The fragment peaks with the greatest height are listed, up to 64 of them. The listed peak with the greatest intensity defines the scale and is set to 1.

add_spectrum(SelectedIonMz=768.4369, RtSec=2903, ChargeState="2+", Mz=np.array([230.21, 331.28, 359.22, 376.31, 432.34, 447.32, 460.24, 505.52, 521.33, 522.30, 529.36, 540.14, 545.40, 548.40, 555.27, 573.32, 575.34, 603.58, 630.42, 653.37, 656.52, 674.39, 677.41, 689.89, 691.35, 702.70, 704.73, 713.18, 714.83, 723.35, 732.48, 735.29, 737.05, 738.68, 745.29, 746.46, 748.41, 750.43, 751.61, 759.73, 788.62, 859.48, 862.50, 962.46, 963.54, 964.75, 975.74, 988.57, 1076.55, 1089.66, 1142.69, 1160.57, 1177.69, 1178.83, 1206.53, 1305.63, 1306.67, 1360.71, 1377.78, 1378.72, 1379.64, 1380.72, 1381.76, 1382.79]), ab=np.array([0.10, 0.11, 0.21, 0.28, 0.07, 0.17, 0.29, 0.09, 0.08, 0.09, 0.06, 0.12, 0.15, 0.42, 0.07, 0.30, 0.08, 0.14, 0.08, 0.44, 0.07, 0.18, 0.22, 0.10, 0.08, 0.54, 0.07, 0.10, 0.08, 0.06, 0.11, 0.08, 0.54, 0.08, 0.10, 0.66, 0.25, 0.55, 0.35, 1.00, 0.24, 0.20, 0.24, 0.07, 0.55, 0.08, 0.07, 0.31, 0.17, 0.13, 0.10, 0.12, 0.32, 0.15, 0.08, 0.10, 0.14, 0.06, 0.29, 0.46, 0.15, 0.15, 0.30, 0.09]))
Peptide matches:
1. (tmt)-ETITNAETAK(tmt) - near certain, 99%
Modified residues: a TMT 6/10/11-plex tag on the N-terminus and a TMT 6/10/11-plex tag on K10
Share of listed intensity explained: 46%
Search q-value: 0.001
Protein: Glucose-6-phosphate isomerase (GPI, P06744)
Interpreted peaks:
| m/z | ion |
|---|---|
| 759.73 | p-H2O^2 |
| 963.54 | y7 |
| 548.40 | y3 |
| 1177.69 | y9 |
| 988.57 | b7 |
| 573.32 | b3 |
| 460.24 | b2 |
| 376.31 | y1 |
| 748.41 | y5 |
| 862.50 | y6 |
| 677.41 | y4 |
| 359.22 | b1 |
| 859.48 | b6 |
| 674.39 | b4 |
| 1076.55 | y8 |
| 447.32 | y2 |
| 545.40 | a3 |
| 1178.83 | y9 13C |
| 1089.66 | b8 |
| 1160.57 | b9 |
| 331.28 | a1 |
| 1142.69 | b9-H2O |
| 555.27 | b3-H2O |
| 432.34 | a2 |
| 656.52 | b4-H2O |

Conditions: Taxonomy: Homo sapiens. Enzymatic digestion was performed using trypsin. The peptide ions were fragmented by CID; the mass spectrometer was Orbitrap Fusion Lumos. MS2 resolution: low (0.5 m/z tolerance).